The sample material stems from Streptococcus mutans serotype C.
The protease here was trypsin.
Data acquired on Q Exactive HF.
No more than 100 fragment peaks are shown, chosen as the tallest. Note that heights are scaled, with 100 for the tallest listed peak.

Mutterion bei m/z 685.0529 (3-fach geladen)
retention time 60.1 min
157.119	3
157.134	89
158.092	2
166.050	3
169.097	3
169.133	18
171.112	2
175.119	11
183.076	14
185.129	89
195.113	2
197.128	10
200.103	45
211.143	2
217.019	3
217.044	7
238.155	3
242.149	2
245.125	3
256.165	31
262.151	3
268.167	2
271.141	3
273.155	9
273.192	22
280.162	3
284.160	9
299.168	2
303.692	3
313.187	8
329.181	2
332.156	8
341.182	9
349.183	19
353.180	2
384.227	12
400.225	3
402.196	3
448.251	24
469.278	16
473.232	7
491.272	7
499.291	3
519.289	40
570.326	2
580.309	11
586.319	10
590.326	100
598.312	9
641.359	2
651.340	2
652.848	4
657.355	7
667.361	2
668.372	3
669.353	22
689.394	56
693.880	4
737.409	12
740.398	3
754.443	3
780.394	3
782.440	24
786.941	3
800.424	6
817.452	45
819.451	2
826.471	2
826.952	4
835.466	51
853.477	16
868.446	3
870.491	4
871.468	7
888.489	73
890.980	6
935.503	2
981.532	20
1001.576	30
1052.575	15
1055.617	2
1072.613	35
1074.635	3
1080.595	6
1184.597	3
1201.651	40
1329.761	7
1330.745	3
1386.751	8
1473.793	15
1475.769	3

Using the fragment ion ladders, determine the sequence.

Given a precursor m/z of 685.0529 and a charge of 3+, the neutral mass equals 2052.137 Da.

Start at 19.018 (water plus a proton) and follow the y series from the C-terminus:
y1 175.119: +156.101 = R
y2 262.151: +87.032 = S
y3 349.183: +87.032 = S
y4 448.251: +99.068 = V
y5 519.289: +71.038 = A
y6 590.326: +71.037 = A
y7 689.394: +99.068 = V
y8 817.452: +128.058 = Q
y9 888.489: +71.037 = A
y10 1001.576: +113.087 = L/I
y11 1072.613: +71.037 = A
y12 1201.651: +129.038 = E
y13 1329.761: +128.110 = K
From: last y ion; to: whole peptide (MH+); difference: 723.38 = a gap, left open

Reading from the N-terminal end, the b series starts at a proton (1.007):
b2 185.129: +184.122 = tentatively A + L/I, order unknown
b3 256.165: +71.036 = A
b4 384.227: +128.062 = Q
b ion 981.532: +597.305 = a gap, left open
b ion 1052.575: +71.043 = A

Across the two ladders, b 384.227 to the complement of y 1329.761: 340.16 = a gap, left open

Reading, N- to C-terminus: {184.122}AQ{340.16}KEALAQVAAVSSR (unresolved stretches are given as masses). Leu and Ile weigh the same, so both are written L.

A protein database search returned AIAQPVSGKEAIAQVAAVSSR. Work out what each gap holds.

- AI: calculated 184.121, observed 184.122
- PVSG: calculated 340.175, observed 340.16
Peptide mass: 2052.133 Da (calculated).

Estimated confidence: confident, 99%
Annotation:
  157.134 a2
  158.092 y1-17
  169.133 PV-28 internal
  171.112 VA internal
  175.119 y1
  185.129 b2
  197.128 PV internal
  200.103 AQ internal
  238.155 b3-18
  242.149 VAA internal
  245.125 y2-17
  256.165 b3
  262.151 y2
  273.155 SGK internal
  284.160 PVS internal
  313.187 IAQ internal
  329.181 KEA internal
  332.156 y3-17
  341.182 PVSG internal
  349.183 y3
  384.227 b4
  400.225 y8-18^2
  402.196 SGKE internal
  448.251 y4
  469.278 PVSGK internal
  491.272 b10^2
  519.289 y5
  590.326 y6
  689.394 y7
  737.409 y15^2
  786.941 y16^2
  800.424 y8-17
  817.452 y8
  826.952 y17-17^2
  835.466 y17^2
  871.468 y9-17
  888.489 y9
  890.980 y18-17^2
  981.532 b10
  1001.576 y10
  1052.575 b11
  1072.613 y11
  1201.651 y12
  1329.761 y13
  1473.793 y15